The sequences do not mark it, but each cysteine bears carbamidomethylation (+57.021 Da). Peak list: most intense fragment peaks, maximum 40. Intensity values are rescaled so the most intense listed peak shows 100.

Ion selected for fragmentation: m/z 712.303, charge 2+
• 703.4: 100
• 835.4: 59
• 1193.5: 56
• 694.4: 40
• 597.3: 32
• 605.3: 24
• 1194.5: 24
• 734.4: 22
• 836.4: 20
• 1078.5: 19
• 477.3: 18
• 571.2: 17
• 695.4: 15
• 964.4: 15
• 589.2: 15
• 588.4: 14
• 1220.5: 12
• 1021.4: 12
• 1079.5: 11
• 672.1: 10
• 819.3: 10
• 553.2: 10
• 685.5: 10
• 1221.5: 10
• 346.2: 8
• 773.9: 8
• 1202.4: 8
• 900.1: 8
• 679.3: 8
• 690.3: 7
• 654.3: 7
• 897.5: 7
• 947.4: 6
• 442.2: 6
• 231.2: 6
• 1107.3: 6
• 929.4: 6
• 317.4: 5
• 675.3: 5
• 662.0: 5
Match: TEDGGETEQCLGK (99%)
Chemical formula: C55H90N16O26S
Intensity explained: 80%
Backbone bonds with an ion: 11 of 12
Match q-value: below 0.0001
Neutral mass: 1422.591 Da
Residues whose order the peaks leave open: G12-K13
Peak annotations: 231.2 -> b2 | 317.4 -> y3 | 346.2 -> b3 | 442.2 -> b5-H2O | 477.3 -> y4 | 571.2 -> b6-H2O | 588.4 -> y11-H2O++ or y5-NH3 | 589.2 -> b6 | 597.3 -> y11++ | 605.3 -> y5 | 662.0 -> y12++ | 690.3 -> b7 | 703.4 -> p-H2O++ | 734.4 -> y6 | 819.3 -> b8 | 835.4 -> y7 | 836.4 -> y7 M+1 | 929.4 -> b9-H2O | 964.4 -> y8 | 1021.4 -> y9 | 1078.5 -> y10 | 1079.5 -> y10 M+1 | 1107.3 -> b10 | 1193.5 -> y11 | 1194.5 -> y11 M+1 | 1202.4 -> b11-H2O | 1220.5 -> b11 | 1221.5 -> b11 M+1

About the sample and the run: Origin (species): Magallana gigas. Experimental condition: material: gill mitochondria; extract: phosphoprotein-enriched mitochondrial proteins. Protease: trypsin. MS2 resolution: low (0.5 m/z tolerance).